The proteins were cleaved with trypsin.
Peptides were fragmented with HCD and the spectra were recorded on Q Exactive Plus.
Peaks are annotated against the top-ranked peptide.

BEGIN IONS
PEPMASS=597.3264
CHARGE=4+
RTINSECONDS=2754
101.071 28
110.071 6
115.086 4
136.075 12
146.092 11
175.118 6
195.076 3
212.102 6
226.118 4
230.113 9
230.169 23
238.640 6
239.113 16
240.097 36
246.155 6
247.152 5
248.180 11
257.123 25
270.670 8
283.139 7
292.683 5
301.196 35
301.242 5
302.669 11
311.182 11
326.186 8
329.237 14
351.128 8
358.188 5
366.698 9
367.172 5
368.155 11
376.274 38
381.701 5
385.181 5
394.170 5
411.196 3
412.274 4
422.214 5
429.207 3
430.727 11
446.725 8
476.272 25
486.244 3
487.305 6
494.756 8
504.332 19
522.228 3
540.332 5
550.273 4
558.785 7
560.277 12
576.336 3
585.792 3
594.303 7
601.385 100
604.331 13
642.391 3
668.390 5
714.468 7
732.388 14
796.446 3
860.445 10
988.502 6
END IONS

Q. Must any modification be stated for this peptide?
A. Yes, it has a TMT 6/10/11-plex tag on the N-terminus, oxidation on M2 and a TMT 6/10/11-plex tag on K16.

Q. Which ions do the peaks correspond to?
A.
ion	m/z
y3	601.385
y1	376.274
y3(2+)	301.196
Q immonium	101.071
b2	476.272
internal QQ	257.123
cleaved tag	230.169
y2	504.332
b1	329.237
b4	732.388
b3	604.331
b5	860.445
internal TQ	230.113
y4	714.468
b6	988.502
internal TQ-18	212.102
y2-17	487.305
a1	301.242
b4-64	668.390
b3-64	540.332
y3-17(2+)	292.683
internal QQQ	385.181
internal PQ	226.118
b2-64	412.274
internal QQAT	429.207
b5-64	796.446
a3	576.336

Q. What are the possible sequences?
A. [+229.1629]-VM[+15.9949]QQQQQATQQQLPQK[+229.1629]
ID confidence: 0.99
Also possible: none in contention

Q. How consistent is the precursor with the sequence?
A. The calculated value is m/z 597.3283, and the resulting error is -3.2 ppm.

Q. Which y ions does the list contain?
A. y1, y2, y3 and y4.